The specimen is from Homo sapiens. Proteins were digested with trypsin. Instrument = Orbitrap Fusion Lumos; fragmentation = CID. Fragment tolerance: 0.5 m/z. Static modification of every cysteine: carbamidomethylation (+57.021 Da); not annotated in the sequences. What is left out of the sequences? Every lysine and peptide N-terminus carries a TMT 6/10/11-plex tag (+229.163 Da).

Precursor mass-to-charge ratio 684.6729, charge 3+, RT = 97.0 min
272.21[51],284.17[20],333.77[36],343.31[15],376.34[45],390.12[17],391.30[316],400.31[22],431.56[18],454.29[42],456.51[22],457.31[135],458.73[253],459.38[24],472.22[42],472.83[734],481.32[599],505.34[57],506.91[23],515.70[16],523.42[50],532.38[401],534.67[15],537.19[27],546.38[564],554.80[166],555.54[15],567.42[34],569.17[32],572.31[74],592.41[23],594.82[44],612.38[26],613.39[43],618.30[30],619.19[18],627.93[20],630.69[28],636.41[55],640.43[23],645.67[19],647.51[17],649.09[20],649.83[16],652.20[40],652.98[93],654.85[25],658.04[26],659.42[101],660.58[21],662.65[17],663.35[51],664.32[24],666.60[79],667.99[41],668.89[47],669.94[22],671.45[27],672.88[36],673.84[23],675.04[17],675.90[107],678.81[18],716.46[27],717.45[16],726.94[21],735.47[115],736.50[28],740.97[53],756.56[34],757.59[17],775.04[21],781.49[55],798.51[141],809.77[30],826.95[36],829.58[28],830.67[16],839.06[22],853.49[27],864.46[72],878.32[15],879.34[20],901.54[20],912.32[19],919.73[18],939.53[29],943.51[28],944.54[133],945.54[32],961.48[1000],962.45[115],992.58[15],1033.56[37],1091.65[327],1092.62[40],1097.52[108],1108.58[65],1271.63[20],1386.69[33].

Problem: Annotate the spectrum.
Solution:
- y_3 +PQR, 400.31
- y_4 +G, 457.31
- y_5 +D, 572.31
- y_6 +Y, 735.47
- y_7 +E, 864.46
- y_8 +P, 961.48
- y_8²⁺, 481.32
- y_9 +F, 1108.58
- y_9²⁺, 554.80
- y_10 +Y, 1271.63
- y_10²⁺, 636.41
- y_11 +D, 1386.69
- b_2 +SH, 454.29
- b_3 +L, 567.42
- b_4 +V, 666.60
- b_4²⁺, 333.77
- b_5 +D, 781.49
- b_5²⁺, 391.30
- b_6 +Y, 944.54
- b_6²⁺, 472.83
- b_7 +F, 1091.65
- b_7²⁺, 546.38
- b_9²⁺ +PE, 659.42
- b_10²⁺ +Y, 740.97
- b_11²⁺ +D, 798.51
- b_12²⁺ +G, 826.95
- b_14²⁺ +PQ, 939.53
- y_8-H2O, 943.51
- y_6 isotope, 736.50
- b_6 isotope, 945.54
- y_8 isotope, 962.45
- b_7 isotope, 1092.62

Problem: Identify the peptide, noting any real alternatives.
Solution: SHLVDYFPEYDGPQR - almost certain, 99%

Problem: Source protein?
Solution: Guanine nucleotide-binding protein G(q) subunit alpha (GNAQ, P50148), residues 286 to 300.

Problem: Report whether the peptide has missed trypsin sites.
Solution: No.

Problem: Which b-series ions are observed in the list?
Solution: b2, b3, b4, b5, b6, b7, b9, b10, b11, b12 and b14.

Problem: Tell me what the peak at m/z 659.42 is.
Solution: m/z 659.42 is identified as b_9²⁺, representing the first 9 residues (SHLVDYFPE), charge 2+.